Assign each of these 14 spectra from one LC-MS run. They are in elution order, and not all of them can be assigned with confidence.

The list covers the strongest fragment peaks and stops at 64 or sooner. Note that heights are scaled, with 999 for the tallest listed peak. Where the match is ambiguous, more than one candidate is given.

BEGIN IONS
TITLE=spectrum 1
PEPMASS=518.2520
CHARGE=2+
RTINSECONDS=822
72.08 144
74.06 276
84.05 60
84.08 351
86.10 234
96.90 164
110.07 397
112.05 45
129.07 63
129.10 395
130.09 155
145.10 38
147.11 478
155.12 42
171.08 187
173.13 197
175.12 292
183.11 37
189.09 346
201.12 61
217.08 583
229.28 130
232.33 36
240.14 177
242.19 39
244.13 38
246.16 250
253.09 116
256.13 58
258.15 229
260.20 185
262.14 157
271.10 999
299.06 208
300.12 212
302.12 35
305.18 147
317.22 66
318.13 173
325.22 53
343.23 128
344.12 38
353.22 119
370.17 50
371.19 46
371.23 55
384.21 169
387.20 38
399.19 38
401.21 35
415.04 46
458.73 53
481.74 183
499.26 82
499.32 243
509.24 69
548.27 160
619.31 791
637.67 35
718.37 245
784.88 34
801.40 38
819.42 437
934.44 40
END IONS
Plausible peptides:
1. TDTVANQ[Deamidated]GTK, 65%
2. TDTVAN[Deamidated]QGTK, 35%
The doubt is over which residue is modified.
Annotation (top candidate): 147.11 [y1] | 305.18 [y3] | 548.27 [y5] | 619.31 [y6] | 718.37 [y7] | 819.42 [y8] | 934.44 [y9] | 217.08 [b2] | 318.13 [b3] | 129.10 [y1-H2O] | 130.09 [y1-NH3] | 401.21 [y8-H2O^2] | 458.73 [y9-H2O^2] | 300.12 [b3-H2O] | 399.19 [b4-H2O] | 74.06 [a1] | 189.09 [a2] | 509.24 [precursor-H2O^2] | 173.13 [internal-TV-CO] | 183.11 [internal-TV-H2O] | 201.12 [internal-TV] | 72.08 [immonium V] | 84.08 [immonium K-NH3]

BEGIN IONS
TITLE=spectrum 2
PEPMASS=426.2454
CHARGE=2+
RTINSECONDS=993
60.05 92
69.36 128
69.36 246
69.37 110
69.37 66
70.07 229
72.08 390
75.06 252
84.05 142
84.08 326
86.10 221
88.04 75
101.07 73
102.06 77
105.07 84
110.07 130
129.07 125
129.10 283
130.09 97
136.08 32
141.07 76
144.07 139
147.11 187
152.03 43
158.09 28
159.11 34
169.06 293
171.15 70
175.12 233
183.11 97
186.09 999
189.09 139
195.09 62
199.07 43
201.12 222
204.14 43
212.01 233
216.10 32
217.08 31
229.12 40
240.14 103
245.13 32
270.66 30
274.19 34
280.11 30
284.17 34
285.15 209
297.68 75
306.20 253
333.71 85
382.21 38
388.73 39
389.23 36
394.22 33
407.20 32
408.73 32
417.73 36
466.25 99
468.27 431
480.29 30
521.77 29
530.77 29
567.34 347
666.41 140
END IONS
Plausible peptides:
1. GQVVGHVR, 98%
Modified residues: none; Intensity explained: 44%; Bonds covered: 5 of 7; Peptide ends: one end was not made by the enzyme; Order not shown by the fragments: G1-Q2, G5-H6
Annotation: 175.12 [y1] | 274.19 [y2] | 468.27 [y4] | 567.34 [y5] | 284.17 [y5^2] | 666.41 [y6] | 333.71 [y6^2] | 186.09 [b2] | 285.15 [b3] | 394.22 [y3-NH3] | 389.23 [y7-NH3^2] | 169.06 [b2-NH3] | 158.09 [a2] | 417.73 [precursor-NH3^2] | 195.09 [internal-GH] | 72.08 [immonium V] | 84.05 [immonium Q-NH3] | 101.07 [immonium Q] | 110.07 [immonium H]

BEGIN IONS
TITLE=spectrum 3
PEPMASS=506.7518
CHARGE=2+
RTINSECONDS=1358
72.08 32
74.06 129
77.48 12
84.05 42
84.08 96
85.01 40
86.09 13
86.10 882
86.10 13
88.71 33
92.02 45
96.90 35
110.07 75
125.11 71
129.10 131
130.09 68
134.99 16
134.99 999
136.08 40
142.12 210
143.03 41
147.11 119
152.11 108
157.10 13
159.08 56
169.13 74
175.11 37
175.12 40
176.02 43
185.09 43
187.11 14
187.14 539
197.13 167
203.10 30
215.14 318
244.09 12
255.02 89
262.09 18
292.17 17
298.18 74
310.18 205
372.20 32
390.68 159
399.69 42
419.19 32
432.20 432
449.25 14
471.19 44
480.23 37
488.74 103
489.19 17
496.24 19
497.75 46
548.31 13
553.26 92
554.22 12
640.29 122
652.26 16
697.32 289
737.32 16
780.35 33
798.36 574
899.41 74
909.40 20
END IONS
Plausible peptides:
1. LTTGSGGEYK, 99%
Modified residues: none; Intensity explained: 61%; Bonds covered: 8 of 9; Peptide ends: one end was not made by the enzyme; Order not shown by the fragments: G7-E8
Annotation: 147.11 [y1] | 310.18 [y2] | 496.24 [y4] | 553.26 [y5] | 640.29 [y6] | 697.32 [y7] | 798.36 [y8] | 399.69 [y8^2] | 899.41 [y9] | 215.14 [b2] | 129.10 [y1-H2O] | 130.09 [y1-NH3] | 292.17 [y2-H2O] | 780.35 [y8-H2O] | 390.68 [y8-H2O^2] | 197.13 [b2-H2O] | 298.18 [b3-H2O] | 187.14 [a2] | 497.75 [precursor-H2O^2] | 159.08 [internal-TG] | 175.11 [internal-TT-CO] | 185.09 [internal-TT-H2O] | 203.10 [internal-TT] | 244.09 [internal-GGE] | 74.06 [immonium T] | 84.05 [immonium E-H2O] | 84.08 [immonium K-NH3] | 86.10 [immonium L/I] | 136.08 [immonium Y]

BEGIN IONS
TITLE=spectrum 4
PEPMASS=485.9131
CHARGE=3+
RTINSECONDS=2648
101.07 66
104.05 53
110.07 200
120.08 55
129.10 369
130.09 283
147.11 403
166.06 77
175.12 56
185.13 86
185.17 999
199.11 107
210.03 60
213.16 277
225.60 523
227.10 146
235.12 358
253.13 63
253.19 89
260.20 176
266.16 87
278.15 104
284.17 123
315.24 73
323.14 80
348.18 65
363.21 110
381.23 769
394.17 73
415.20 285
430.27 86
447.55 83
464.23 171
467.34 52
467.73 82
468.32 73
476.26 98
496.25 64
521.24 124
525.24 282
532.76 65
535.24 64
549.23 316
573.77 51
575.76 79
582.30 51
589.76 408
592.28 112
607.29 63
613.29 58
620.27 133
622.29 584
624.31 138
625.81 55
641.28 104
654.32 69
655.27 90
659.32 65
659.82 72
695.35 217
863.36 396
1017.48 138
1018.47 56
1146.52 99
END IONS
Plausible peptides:
1. VIPEN[Ammonia-loss]GPAAQDPHK, 70%
Annotation: 147.11 [y1] | 284.17 [y2] | 381.23 [y3] | 496.25 [y4] | 624.31 [y5] | 695.35 [y6] | 348.18 [y6^2] | 1017.48 [y10] | 1146.52 [y11] | 573.77 [y11^2] | 622.29 [y12^2] | 415.20 [y12^3] | 213.16 [b2] | 129.10 [y1-H2O] | 130.09 [y1-NH3] | 266.16 [y2-H2O] | 363.21 [y3-H2O] | 613.29 [y12-H2O^2] | 185.17 [a2] | 199.11 [internal-PE-CO] | 227.10 [internal-PE] | 235.12 [internal-PH] | 323.14 [internal-N[Ammonia-loss]GPA] | 549.23 [internal-PEN[Ammonia-loss]GPA] | 101.07 [immonium Q] | 110.07 [immonium H]

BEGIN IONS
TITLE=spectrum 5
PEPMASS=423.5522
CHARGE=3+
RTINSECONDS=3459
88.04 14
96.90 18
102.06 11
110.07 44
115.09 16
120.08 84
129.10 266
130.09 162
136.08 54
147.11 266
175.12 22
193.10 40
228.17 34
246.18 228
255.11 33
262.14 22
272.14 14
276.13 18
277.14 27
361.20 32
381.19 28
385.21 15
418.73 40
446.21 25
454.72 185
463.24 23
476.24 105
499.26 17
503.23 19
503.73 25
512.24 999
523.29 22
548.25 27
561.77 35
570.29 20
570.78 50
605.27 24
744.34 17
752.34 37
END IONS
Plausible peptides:
1. DRFQ[Deamidated]GRFDVK, 95%
Modified residues: deamidation on Q4; Intensity explained: 82%; Bonds covered: 8 of 9; Order not shown by the fragments: F3-Q4
Annotation: 147.11 [y1] | 246.18 [y2] | 361.20 [y3] | 499.26 [y8^2] | 385.21 [y9^3] | 272.14 [b2] | 548.25 [b4] | 605.27 [b5] | 381.19 [b6^2] | 454.72 [b7^2] | 512.24 [b8^2] | 561.77 [b9^2] | 129.10 [y1-H2O] | 130.09 [y1-NH3] | 228.17 [y2-H2O] | 255.11 [b2-NH3] | 744.34 [b6-NH3] | 446.21 [b7-NH3^2] | 503.23 [b8-H2O^2] | 503.73 [b8-NH3^2] | 88.04 [a1] | 120.08 [immonium F]

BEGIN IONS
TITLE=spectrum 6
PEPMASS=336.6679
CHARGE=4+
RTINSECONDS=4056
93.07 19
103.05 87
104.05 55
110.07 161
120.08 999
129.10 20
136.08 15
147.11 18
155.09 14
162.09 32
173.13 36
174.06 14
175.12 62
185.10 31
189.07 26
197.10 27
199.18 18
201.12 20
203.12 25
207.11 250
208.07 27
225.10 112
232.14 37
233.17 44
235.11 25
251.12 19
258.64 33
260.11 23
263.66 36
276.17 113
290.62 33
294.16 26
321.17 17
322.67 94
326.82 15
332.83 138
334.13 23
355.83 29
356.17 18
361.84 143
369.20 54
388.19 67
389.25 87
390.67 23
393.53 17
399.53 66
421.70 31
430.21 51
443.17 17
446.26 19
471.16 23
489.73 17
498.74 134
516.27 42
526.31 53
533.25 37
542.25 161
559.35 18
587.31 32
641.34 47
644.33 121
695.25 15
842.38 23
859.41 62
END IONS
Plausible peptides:
1. FLSHW[Dioxidation]DHITR, 90%
Modified residues: dioxidation on W5; Intensity explained: 65%; Bonds covered: 9 of 9; Order not shown by the fragments: none
Annotation: 175.12 [y1] | 276.17 [y2] | 389.25 [y3] | 526.31 [y4] | 263.66 [y4^2] | 641.34 [y5] | 321.17 [y5^2] | 859.41 [y6] | 430.21 [y6^2] | 498.74 [y7^2] | 332.83 [y7^3] | 542.25 [y8^2] | 361.84 [y8^3] | 399.53 [y9^3] | 842.38 [y6-NH3] | 421.70 [y6-NH3^2] | 489.73 [y7-H2O^2] | 533.25 [y8-H2O^2] | 233.17 [a2] | 173.13 [internal-LS-CO] | 197.10 [internal-SH-CO] | 201.12 [internal-LS] | 225.10 [internal-SH] | 443.17 [internal-SHW[Dioxidation]] | 471.16 [internal-HW[Dioxidation]D] | 110.07 [immonium H] | 120.08 [immonium F]

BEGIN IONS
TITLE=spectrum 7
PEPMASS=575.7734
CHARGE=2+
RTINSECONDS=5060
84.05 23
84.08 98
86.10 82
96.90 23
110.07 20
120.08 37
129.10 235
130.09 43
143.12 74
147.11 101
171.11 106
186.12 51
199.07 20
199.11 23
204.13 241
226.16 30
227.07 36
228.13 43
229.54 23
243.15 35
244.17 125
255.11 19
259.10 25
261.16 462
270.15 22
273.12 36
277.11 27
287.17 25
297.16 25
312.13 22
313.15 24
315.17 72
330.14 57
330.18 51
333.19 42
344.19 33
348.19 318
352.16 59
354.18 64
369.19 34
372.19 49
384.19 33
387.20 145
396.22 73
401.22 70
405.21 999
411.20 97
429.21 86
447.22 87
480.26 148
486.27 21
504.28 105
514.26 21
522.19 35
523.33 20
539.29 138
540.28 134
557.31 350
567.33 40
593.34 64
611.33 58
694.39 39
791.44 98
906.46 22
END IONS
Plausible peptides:
1. EDDPTIFSAR, 90%
Modified residues: none; Intensity explained: 11%; Bonds covered: 6 of 9; Peptide ends: one end was not made by the enzyme; Order not shown by the fragments: E1-D2, S8-R10
Annotation: 333.19 [y3] | 480.26 [y4] | 593.34 [y5] | 694.39 [y6] | 791.44 [y7] | 396.22 [y7^2] | 906.46 [y8] | 227.07 [b2-H2O] | 84.05 [immonium E-H2O] | 86.10 [immonium L/I] | 120.08 [immonium F]

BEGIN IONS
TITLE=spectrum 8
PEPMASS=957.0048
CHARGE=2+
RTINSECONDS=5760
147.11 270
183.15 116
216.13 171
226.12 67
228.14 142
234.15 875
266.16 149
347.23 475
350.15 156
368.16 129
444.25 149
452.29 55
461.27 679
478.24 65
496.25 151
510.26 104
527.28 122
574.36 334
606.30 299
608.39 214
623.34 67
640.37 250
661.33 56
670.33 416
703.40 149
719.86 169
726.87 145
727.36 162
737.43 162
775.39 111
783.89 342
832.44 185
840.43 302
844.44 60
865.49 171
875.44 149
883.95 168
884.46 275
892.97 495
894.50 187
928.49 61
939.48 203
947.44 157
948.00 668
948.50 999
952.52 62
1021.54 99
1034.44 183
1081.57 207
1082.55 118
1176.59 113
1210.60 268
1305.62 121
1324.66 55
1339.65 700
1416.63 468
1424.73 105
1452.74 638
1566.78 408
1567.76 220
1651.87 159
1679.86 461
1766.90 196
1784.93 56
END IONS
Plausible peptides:
1. GAPILREGASEEEINLSK, 99%
Modified residues: none; Intensity explained: 76%; Bonds covered: 15 of 17; Peptide ends: one end was not made by the enzyme; Order not shown by the fragments: G8-A9
Annotation: 147.11 [y1] | 234.15 [y2] | 347.23 [y3] | 461.27 [y4] | 574.36 [y5] | 703.40 [y6] | 832.44 [y7] | 1176.59 [y11] | 1305.62 [y12] | 844.44 [y15^2] | 1784.93 [y16] | 892.97 [y16^2] | 928.49 [y17^2] | 226.12 [b3] | 452.29 [b5] | 608.39 [b6] | 737.43 [b7] | 865.49 [b9] | 952.52 [b10] | 1081.57 [b11] | 1210.60 [b12] | 1339.65 [b13] | 670.33 [b13^2] | 1452.74 [b14] | 726.87 [b14^2] | 1566.78 [b15] | 783.89 [b15^2] | 1679.86 [b16] | 840.43 [b16^2] | 1766.90 [b17] | 883.95 [b17^2] | 216.13 [y2-H2O] | 444.25 [y4-NH3] | 884.46 [y16-NH3^2] | 661.33 [b13-H2O^2] | 875.44 [b17-NH3^2] | 1424.73 [a14] | 1651.87 [a16] | 948.00 [precursor-H2O^2] | 948.50 [precursor-NH3^2] | 228.14 [internal-IN]

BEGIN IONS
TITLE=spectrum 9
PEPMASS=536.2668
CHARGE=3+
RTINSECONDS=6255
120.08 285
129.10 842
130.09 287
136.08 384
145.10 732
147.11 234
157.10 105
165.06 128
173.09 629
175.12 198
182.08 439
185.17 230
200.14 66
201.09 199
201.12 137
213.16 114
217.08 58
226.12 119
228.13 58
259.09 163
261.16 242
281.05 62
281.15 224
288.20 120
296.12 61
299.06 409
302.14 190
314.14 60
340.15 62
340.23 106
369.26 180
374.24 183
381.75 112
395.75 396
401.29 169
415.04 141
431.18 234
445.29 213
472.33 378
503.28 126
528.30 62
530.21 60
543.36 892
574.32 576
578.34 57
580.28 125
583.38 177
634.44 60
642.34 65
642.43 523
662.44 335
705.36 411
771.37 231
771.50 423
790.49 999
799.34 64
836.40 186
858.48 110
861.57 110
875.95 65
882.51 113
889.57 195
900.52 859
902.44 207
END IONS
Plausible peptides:
1. KLPSQ[Deamidated]SEMMAEINK, 90%
Modified residues: deamidation on Q5; Intensity explained: 21%; Bonds covered: 8 of 13; Order not shown by the fragments: K1-S6
Annotation: 147.11 [y1] | 261.16 [y2] | 374.24 [y3] | 503.28 [y4] | 574.32 [y5] | 705.36 [y6] | 836.40 [y7] | 642.34 [b6] | 902.44 [b8] | 129.10 [y1-H2O] | 130.09 [y1-NH3]

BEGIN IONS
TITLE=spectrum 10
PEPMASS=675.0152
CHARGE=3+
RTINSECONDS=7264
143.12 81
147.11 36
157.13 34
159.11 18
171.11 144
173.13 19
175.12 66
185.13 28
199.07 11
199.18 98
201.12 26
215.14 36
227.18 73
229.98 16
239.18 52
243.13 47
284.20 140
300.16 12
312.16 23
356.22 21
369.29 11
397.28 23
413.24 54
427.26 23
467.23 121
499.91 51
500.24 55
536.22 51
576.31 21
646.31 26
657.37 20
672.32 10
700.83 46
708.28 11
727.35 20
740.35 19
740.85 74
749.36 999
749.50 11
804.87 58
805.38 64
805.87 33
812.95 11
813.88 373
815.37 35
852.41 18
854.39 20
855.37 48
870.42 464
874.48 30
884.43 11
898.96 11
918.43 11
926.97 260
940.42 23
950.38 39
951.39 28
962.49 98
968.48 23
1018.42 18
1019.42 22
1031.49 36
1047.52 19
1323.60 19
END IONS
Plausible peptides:
1. VAIIEPGGFRTNVSN[Deamidated]YER, 80%
2. VAIIEPGGFRTN[Deamidated]VSNYER, 15%
The doubt is over which residue is modified.
Annotation (top candidate): 175.12 [y1] | 467.23 [y3] | 672.32 [y11^2] | 700.83 [y12^2] | 749.36 [y13^2] | 813.88 [y14^2] | 870.42 [y15^2] | 926.97 [y16^2] | 962.49 [y17^2] | 171.11 [b2] | 284.20 [b3] | 397.28 [b4] | 740.35 [y13-H2O^2] | 740.85 [y13-NH3^2] | 804.87 [y14-H2O^2] | 143.12 [a2] | 369.29 [a4] | 157.13 [internal-AI-CO] | 185.13 [internal-AI] | 199.18 [internal-II-CO] | 215.14 [internal-IE-CO] | 227.18 [internal-II] | 243.13 [internal-IE] | 356.22 [internal-IIE] | 427.26 [internal-AIIE] | 805.38 [y14-H2O^2 iso1]

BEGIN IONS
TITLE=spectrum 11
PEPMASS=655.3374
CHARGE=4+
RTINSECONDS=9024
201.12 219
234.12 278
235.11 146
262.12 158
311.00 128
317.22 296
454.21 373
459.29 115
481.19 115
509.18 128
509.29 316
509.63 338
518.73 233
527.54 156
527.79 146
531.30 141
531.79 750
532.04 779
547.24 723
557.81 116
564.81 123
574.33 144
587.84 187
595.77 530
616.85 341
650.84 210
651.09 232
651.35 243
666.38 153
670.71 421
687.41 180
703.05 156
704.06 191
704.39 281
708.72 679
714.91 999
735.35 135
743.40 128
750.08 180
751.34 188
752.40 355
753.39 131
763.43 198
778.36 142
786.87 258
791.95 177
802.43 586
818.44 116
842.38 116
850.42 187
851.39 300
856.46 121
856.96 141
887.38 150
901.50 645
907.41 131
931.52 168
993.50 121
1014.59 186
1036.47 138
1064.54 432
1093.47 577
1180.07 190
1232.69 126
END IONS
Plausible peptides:
1. C[Pyro-carbamidomethyl]DLHRLEEGPPVTTVLTREDGLK, 70%
Annotation: 317.22 [y3] | 818.44 [y7] | 931.52 [y8] | 1232.69 [y11] | 616.85 [y11^2] | 666.38 [y12^2] | 714.91 [y13^2] | 763.43 [y14^2] | 509.29 [y14^3] | 791.95 [y15^2] | 856.46 [y16^2] | 704.06 [y19^3] | 509.18 [b4] | 778.36 [b6] | 907.41 [b7] | 454.21 [b7^2] | 518.73 [b8^2] | 1093.47 [b9] | 547.24 [b9^2] | 595.77 [b10^2] | 1180.07 [b21^2] | 557.81 [y10-NH3^2] | 735.35 [b13-H2O^2] | 481.19 [a4] | 650.84 [precursor-H2O^4] | 651.09 [precursor-NH3^4] | 201.12 [internal-VT] | 509.63 [y14^3 iso1] | 704.39 [y19^3 iso1] | 856.96 [y16^2 iso1]

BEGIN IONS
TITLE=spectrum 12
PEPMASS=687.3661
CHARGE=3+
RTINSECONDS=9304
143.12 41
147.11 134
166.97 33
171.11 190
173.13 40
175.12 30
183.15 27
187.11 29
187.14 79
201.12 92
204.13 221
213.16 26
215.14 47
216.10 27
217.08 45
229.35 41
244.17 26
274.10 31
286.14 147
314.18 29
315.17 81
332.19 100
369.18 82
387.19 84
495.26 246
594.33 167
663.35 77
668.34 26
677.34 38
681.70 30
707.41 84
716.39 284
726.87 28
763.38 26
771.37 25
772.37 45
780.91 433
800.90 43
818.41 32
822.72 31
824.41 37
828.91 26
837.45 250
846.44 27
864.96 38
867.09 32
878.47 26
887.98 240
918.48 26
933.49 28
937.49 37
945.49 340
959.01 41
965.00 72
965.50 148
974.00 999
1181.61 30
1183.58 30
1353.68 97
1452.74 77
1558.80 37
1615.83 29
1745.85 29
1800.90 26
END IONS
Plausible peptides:
1. IGDTIEFRGPN[Ammonia-loss]GLLVYQGK, 65%
Annotation: 147.11 [y1] | 204.13 [y2] | 332.19 [y3] | 495.26 [y4] | 594.33 [y5] | 707.41 [y6] | 716.39 [y13^2] | 780.91 [y14^2] | 837.45 [y15^2] | 887.98 [y16^2] | 945.49 [y17^2] | 974.00 [y18^2] | 171.11 [b2] | 286.14 [b3] | 387.19 [b4] | 1183.58 [b11] | 1353.68 [b13] | 677.34 [b13^2] | 864.96 [b16^2] | 187.11 [y2-NH3] | 314.18 [y3-H2O] | 315.17 [y3-NH3] | 965.00 [y18-H2O^2] | 369.18 [b4-H2O] | 668.34 [b13-H2O^2] | 143.12 [a2] | 681.70 [precursor-NH3^3] | 187.14 [internal-TI-CO] | 213.16 [internal-LV] | 215.14 [internal-TI] | 217.08 [internal-DT] | 274.10 [internal-GDT] | 965.50 [y18-H2O^2 iso1]

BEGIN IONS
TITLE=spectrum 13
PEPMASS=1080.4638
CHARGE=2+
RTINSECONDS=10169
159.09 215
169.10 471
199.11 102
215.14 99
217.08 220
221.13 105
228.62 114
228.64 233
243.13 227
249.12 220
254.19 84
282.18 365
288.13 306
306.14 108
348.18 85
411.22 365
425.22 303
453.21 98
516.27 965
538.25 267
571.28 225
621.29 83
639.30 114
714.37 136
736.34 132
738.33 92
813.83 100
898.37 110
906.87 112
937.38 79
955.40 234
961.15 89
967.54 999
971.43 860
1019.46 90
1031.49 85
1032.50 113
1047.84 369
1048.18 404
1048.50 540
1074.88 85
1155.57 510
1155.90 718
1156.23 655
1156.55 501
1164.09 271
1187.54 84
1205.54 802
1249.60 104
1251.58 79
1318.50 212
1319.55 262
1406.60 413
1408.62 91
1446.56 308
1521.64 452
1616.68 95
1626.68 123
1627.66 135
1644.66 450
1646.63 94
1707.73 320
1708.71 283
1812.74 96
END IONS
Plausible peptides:
1. FTGFWDSNPEDQPTPAIES and a sodium ion in place of a proton (+21.982 Da), position not fixed by the fragments, 90%
Annotation: 348.18 [y3] | 516.27 [y5] | 714.37 [y7] | 1205.54 [y11] | 1406.60 [y13] | 1521.64 [y14] | 1707.73 [y15] | 249.12 [b2] | 306.14 [b3] | 453.21 [b4] | 639.30 [b5] | 955.40 [b8] | 1318.50 [b11] | 1446.56 [b12] | 1644.66 [b14] | 1812.74 [b16] | 217.08 [y2-H2O] | 1187.54 [y11-H2O] | 288.13 [b3-H2O] | 621.29 [b5-H2O] | 937.38 [b8-H2O] | 1627.66 [b14-NH3] | 221.13 [a2] | 425.22 [a4] | 282.18 [internal-PAI] | 411.22 [internal-PAIE] | 159.09 [immonium W]

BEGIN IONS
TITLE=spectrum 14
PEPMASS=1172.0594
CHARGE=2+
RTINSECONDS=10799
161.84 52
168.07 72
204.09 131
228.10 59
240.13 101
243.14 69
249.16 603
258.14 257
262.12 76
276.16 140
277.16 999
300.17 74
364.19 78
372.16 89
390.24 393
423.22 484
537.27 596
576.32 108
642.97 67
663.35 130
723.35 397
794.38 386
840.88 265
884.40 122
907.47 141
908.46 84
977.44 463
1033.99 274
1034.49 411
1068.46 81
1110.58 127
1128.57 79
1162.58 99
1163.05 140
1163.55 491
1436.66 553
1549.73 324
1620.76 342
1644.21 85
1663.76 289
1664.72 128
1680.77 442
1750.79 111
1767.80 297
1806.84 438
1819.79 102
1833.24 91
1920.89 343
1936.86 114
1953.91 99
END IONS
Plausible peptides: not identified

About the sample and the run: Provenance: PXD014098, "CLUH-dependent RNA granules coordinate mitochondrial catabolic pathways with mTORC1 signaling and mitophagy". The sample material stems from Mus musculus. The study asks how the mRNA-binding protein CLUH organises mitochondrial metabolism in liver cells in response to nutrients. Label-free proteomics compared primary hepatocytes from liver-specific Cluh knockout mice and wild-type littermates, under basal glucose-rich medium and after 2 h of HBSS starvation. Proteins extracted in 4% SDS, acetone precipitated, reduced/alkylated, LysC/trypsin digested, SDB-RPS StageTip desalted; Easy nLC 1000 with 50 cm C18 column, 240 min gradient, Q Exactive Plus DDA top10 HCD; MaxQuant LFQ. Recorded for this sample: material: primary hepatocytes; genotype: liver-specific Cluh knockout. Digestion of the proteins employed trypsin. Dissociation method: HCD.